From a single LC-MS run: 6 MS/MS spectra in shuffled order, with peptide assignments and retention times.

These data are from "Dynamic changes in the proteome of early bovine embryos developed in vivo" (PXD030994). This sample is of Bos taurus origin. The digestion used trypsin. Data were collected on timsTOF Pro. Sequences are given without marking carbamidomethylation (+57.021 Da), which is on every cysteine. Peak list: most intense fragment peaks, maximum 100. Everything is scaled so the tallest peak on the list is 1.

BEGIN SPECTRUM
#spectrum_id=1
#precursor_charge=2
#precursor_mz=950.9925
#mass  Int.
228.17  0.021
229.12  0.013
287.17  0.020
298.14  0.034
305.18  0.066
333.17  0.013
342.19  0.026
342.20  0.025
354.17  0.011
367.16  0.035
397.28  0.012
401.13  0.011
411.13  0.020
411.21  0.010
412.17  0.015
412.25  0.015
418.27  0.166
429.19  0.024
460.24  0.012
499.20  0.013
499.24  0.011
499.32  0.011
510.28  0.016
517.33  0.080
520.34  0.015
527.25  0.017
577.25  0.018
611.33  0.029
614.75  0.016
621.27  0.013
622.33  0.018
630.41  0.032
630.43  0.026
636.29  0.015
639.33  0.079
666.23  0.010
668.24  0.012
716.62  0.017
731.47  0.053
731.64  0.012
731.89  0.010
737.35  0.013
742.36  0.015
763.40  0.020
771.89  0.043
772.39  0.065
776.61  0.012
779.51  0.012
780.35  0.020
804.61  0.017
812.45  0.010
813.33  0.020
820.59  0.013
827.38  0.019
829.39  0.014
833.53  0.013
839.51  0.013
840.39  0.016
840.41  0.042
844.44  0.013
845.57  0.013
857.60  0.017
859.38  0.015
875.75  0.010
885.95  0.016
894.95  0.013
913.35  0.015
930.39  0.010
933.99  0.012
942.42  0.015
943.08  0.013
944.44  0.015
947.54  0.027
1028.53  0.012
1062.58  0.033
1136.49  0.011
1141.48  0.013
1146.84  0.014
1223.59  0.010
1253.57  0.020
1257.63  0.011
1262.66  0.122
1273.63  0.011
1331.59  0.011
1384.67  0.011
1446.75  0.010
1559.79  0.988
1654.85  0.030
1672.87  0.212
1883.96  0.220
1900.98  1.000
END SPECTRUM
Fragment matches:
305.18 y3
418.27 y4
517.33 y5
630.41 y6
731.47 y7
947.54 y9
1262.66 y12
1559.79 y15
1672.87 y16
229.12 b2
342.20 b3
639.33 b6
840.41 b8
1384.67 b13
287.17 y3-H2O
499.32 y5-H2O
771.89 y15-NH3²⁺
1654.85 y16-H2O
885.95 y17-NH3²⁺
1253.57 b12-H2O
1900.98 precursor
298.14 internal-PAE
772.39 y15-NH3²⁺+i
Best hit: IDLPAENSNSETIVITGK (99%)
Retention time: 62.6 min

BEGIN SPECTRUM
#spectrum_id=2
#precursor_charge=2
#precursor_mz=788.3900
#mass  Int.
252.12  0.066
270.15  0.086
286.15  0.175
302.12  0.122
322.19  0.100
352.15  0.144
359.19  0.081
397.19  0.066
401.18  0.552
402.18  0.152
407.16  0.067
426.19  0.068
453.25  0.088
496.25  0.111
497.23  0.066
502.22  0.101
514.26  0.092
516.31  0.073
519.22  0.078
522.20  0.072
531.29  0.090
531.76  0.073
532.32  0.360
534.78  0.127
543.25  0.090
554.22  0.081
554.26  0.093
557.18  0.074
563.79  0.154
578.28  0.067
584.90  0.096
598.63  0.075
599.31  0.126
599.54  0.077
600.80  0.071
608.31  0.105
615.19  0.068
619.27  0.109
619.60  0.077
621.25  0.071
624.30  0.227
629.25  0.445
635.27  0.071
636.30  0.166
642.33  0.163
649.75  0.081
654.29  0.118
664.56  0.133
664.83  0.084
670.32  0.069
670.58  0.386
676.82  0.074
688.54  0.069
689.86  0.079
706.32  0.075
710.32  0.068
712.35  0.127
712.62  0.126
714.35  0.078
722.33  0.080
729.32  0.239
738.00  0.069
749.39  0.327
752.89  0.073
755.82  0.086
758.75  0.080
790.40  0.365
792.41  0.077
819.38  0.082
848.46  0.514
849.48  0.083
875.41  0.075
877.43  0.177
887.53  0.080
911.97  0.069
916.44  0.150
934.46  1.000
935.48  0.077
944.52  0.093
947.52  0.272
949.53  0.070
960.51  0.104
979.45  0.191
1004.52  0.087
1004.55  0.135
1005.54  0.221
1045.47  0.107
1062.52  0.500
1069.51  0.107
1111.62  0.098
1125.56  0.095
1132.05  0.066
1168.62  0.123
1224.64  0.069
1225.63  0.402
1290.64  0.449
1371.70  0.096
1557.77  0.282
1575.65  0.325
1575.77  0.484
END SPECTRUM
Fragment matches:
322.19 y2
532.32 y4
790.40 y6
877.43 y7
934.46 y8
1062.52 y9
531.76 y9²⁺
1290.64 y11
286.15 b2
401.18 b3
514.26 b4
642.33 b5
916.44 y8-H2O
496.25 b4-H2O
1575.77 precursor
543.25 internal-WDLQ
Best hit: VWDLQGSEEPLFR (99%)
Retention time: 73.8 min

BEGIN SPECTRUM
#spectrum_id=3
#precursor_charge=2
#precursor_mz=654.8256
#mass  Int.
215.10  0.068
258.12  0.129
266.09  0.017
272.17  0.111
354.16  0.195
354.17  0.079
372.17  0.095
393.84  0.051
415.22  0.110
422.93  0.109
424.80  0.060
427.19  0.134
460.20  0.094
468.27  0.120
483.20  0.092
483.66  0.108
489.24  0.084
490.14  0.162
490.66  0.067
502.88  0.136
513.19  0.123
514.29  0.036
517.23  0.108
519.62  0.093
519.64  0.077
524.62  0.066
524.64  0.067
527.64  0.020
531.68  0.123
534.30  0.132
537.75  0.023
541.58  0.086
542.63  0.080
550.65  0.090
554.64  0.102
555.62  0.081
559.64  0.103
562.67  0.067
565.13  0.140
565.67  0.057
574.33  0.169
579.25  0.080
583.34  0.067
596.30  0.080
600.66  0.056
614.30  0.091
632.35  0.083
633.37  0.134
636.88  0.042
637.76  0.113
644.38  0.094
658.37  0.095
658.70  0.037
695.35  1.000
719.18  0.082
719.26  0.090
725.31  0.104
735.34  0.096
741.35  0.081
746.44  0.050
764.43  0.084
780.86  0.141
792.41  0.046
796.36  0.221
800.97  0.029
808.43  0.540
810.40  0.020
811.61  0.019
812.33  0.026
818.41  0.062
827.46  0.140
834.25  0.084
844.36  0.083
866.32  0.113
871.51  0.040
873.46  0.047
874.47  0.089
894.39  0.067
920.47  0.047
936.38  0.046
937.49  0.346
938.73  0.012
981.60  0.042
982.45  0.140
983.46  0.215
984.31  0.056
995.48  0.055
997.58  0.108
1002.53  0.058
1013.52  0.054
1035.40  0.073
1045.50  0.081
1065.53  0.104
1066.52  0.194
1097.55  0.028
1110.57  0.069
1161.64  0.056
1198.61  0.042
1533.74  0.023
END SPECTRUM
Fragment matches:
272.17 y2
695.35 y5
808.43 y6
937.49 y7
1066.52 y8
372.17 b3
614.30 b5
920.47 y7-NH3
1002.53 y8-CH4SO
354.17 b3-H2O
483.20 b4-H2O
596.30 b5-H2O
Best hit: ELEEIYM[+15.9949]LPR (99%)
Retention time: 60.7 min

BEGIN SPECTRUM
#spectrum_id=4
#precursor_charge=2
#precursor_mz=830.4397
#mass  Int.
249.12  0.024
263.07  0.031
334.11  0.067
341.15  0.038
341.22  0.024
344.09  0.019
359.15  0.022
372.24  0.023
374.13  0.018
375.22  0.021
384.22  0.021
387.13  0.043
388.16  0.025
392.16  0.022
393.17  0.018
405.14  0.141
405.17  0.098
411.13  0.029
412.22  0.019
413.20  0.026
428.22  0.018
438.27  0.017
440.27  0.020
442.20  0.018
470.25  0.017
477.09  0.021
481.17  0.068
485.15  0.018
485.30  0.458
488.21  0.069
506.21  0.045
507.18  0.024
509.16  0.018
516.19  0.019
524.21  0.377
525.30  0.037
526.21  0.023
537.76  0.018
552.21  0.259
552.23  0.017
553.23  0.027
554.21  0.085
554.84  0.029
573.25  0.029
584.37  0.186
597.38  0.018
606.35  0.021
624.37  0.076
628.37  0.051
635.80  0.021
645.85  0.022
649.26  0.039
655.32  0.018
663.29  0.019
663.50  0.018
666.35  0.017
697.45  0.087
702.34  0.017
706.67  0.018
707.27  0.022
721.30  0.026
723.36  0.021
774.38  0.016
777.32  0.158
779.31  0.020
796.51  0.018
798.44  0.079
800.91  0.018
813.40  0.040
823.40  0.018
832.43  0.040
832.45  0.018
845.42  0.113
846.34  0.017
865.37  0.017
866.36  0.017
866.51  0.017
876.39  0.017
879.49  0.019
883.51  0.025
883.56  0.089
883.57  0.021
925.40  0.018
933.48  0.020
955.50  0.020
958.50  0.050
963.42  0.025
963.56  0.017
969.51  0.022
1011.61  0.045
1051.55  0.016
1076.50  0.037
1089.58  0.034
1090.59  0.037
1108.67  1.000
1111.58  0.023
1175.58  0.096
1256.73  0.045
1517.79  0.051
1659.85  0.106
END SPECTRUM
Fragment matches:
485.30 y4
584.37 y5
697.45 y6
796.51 y7
883.56 y8
1011.61 y10
1108.67 y11
554.84 y11²⁺
628.37 y12²⁺
1517.79 y14
405.14 b4
552.21 b5
649.26 b6
777.32 b8
963.42 b10
1076.50 b11
1175.58 b12
387.13 b4-H2O
488.21 b5-CH4SO
846.34 b9-H2O
1111.58 b12-CH4SO
524.21 a5
798.44 precursor-CH4SO²⁺
263.07 internal-M[+15.9949]D
334.11 internal-AM[+15.9949]D
412.22 internal-PGASV
438.27 internal-IVPQ
481.17 internal-AM[+15.9949]DF
525.30 internal-PGASVI
Best hit: AAM[+15.9949]DFPGASVIVPQLK (99%)
Retention time: 74.2 min

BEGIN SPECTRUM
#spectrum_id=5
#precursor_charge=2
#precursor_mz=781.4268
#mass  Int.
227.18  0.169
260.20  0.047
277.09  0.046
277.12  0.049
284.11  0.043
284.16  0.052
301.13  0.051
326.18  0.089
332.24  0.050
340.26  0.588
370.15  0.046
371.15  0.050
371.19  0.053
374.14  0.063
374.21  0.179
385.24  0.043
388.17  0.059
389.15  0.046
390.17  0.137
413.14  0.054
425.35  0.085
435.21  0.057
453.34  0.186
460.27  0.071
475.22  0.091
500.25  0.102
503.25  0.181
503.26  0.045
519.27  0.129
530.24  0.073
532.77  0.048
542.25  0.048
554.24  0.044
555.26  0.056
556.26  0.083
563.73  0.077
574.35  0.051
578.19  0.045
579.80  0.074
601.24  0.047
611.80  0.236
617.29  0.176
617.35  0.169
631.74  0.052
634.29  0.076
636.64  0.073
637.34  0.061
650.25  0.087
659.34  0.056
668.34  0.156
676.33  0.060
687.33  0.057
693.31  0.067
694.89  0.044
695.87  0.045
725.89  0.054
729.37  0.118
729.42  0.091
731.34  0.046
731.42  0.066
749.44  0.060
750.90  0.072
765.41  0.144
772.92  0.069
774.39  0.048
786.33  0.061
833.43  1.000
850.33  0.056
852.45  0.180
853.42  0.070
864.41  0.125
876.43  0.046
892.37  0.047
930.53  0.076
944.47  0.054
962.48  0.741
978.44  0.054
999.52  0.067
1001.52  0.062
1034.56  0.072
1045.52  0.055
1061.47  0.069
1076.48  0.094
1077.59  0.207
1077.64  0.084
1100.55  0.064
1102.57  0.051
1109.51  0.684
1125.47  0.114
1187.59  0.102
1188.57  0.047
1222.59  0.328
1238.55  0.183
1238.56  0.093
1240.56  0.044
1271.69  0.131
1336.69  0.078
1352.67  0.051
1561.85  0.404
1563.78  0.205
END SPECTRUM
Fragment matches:
260.20 y2
460.27 y4
833.43 y7
962.48 y8
1109.51 y9
555.26 y9²⁺
1222.59 y10
611.80 y10²⁺
668.34 y11²⁺
227.18 b2
340.26 b3
453.34 b4
729.42 b6
1102.57 b9
944.47 y8-H2O
1045.52 y9-CH4SO
579.80 y10-CH4SO²⁺
1271.69 y11-CH4SO
659.34 y11-H2O²⁺
425.35 a4
772.92 precursor-NH3²⁺
1561.85 precursor
374.14 internal-M[+15.9949]EP
374.21 internal-ILM[+15.9949]
390.17 internal-LM[+15.9949]E
503.25 internal-ILM[+15.9949]E
687.33 internal-PFEEAL
Best hit: LIILM[+15.9949]EPFEEALK (99%)
Retention time: 83.8 min

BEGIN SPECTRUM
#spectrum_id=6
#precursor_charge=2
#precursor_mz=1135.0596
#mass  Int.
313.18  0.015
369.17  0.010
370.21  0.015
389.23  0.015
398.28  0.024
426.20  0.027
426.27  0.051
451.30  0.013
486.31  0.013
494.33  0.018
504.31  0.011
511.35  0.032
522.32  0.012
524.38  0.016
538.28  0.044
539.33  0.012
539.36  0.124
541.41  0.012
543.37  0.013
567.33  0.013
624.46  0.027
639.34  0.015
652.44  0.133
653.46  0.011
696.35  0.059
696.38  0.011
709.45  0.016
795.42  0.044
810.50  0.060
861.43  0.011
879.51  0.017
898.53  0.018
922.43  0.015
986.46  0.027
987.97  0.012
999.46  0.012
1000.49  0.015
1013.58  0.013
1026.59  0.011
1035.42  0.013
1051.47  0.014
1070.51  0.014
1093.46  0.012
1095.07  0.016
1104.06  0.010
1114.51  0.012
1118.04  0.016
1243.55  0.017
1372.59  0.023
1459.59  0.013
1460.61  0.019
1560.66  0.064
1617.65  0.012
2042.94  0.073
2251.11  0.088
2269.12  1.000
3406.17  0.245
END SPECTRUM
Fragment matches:
538.28 y4
639.34 y5
696.35 y6
795.42 y7
1114.51 y10
1243.55 y11
1372.59 y12
1459.59 y13
1560.66 y14
922.43 y17²⁺
986.46 y18²⁺
2042.94 y19
426.27 b4
539.36 b5
652.44 b6
709.45 b7
810.50 b8
1026.59 b10
522.32 b5-NH3
879.51 b9-H2O
511.35 a5
2269.12 precursor
1460.61 y13+i
Best hit: LLAQLLGTSEEDGM[+15.9949]VGTLYDK (99%)
Retention time: 78.0 min